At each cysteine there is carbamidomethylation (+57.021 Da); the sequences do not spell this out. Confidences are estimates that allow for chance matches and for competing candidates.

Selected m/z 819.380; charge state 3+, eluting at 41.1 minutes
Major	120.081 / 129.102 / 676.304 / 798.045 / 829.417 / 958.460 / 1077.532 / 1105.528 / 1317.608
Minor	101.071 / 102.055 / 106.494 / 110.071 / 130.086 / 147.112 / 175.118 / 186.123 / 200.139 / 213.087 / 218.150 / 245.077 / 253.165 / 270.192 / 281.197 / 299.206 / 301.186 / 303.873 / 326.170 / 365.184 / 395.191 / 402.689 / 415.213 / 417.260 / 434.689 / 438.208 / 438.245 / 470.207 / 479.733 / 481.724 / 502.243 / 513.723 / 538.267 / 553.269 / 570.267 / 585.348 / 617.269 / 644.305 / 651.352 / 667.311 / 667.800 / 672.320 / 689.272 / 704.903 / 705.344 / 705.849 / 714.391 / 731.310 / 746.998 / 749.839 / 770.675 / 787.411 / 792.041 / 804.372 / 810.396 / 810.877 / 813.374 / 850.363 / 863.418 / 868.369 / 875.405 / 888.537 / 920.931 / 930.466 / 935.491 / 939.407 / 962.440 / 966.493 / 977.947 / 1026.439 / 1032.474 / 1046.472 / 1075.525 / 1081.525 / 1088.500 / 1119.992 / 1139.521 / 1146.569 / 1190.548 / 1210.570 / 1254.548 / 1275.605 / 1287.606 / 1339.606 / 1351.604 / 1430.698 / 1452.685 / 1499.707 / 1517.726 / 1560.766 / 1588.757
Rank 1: LRFPAEDEFPDLSAHNN(deam)HM(ox)AK (0.95); else LRFPAEDEFPDLSAHN(deam)NHM(ox)AK (0.05)
Mods: deamidation on N17 and oxidation on M19
Theoretical neutral mass: 2455.1227 Da
Matched intensity: 84%
Backbone bonds with an ion: 18 of 20
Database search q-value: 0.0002
Species: Homo sapiens
Peak annotations, assuming the first: 147.112 = y1, 218.150 = y2, 365.184 = y3, 502.243 = y4, 617.269 = y5, 731.310 = y6, 868.369 = y7, 434.689 = y7^2, 939.407 = y8, 470.207 = y8^2, 1026.439 = y9, 513.723 = y9^2, 1139.521 = y10, 570.267 = y10^2, 1254.548 = y11, 1351.604 = y12, 676.304 = y12^2, 749.839 = y13^2, 270.192 = b2, 417.260 = b3, 585.348 = b5, 714.391 = b6, 829.417 = b7, 415.213 = b7^2, 958.460 = b8, 479.733 = b8^2, 1105.528 = b9, 553.269 = b9^2, 1317.608 = b11, 1430.698 = b12, 1517.726 = b13, 1588.757 = b14, 863.418 = b15^2, 977.947 = b17^2, 1046.472 = b18^2, 1119.992 = b19^2, 129.102 = y1-18, 130.086 = y1-17, 200.139 = y2-18, 301.186 = y3-64, 438.245 = y4-64, 667.311 = y6-64, 804.372 = y7-64, 402.689 = y7-64^2, 875.405 = y8-64, 438.208 = y8-64^2, 962.440 = y9-64, 481.724 = y9-64^2, 1075.525 = y10-64, 538.267 = y10-64^2, 1190.548 = y11-64, 1287.606 = y12-64, 644.305 = y12-64^2, 253.165 = b2-17, 1088.500 = b9-17, 1499.707 = b13-18, 930.466 = a8, 1077.532 = a9, 1560.766 = a14, 798.045 = precursor-64^3, 813.374 = precursor-18^3, 213.087 = internal PD, 245.077 = internal ED, 326.170 = internal PDL, 689.272 = internal PAEDEF, 102.055 = immonium E, 110.071 = immonium H, 120.081 = immonium F

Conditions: The sample comes from Homo sapiens. The sample: material: right atrium biopsy; clinical group: mitral valve regurgitation; fraction: 12. The enzyme used for digestion was trypsin. For these measurements the instrument was Q Exactive and fragmentation was done by HCD.